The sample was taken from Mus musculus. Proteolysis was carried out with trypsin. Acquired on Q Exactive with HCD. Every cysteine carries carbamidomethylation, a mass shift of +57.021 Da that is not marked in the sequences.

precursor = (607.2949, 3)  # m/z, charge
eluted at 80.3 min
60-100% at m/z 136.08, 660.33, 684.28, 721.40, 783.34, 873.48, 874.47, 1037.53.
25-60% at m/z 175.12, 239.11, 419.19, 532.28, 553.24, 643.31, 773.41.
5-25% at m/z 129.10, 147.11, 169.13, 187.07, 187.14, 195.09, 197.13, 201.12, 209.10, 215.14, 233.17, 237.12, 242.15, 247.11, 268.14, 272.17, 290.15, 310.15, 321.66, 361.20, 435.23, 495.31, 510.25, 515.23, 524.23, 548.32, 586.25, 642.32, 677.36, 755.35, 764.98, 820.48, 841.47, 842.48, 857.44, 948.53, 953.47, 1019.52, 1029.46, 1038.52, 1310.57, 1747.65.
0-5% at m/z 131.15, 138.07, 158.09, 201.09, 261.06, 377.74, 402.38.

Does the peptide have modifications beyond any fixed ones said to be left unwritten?
No, none to report.

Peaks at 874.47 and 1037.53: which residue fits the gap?
Between the peaks lies a gap of 163.06, matching tyrosine (Y), for which the residue mass is 163.06.

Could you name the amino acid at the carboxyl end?
Residue: arginine (R).

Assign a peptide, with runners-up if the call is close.
1. THAAGDMVYTLQLEDR - 0.99

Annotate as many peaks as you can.
y1 = 175.12 | y2 = 290.15 | y3 = 419.19 | y4 = 532.28 | y5 = 660.33 | y6 = 773.41 | y7 = 874.47 | y8 = 1037.53 | b2 = 239.11 | b3 = 310.15 | b6 = 553.24 | b7 = 684.28 | b8 = 783.34 | b10++ = 524.23 | y1-NH3 = 158.09 | y5-H2O = 642.32 | y5-NH3 = 643.31 | y5-H2O++ = 321.66 | y7-NH3 = 857.44 | y8-H2O = 1019.52 | b10-H2O = 1029.46 | b10-H2O++ = 515.23 | a8 = 755.35 | internal TL-CO = 187.14 | internal TL-H2O = 197.13 | internal HA = 209.10 | internal TL = 215.14 | internal LQ = 242.15 | imm(Y) = 136.08

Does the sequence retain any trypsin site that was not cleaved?
None present.

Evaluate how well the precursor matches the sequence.
Theoretical m/z 607.2930; mass error +3.2 ppm.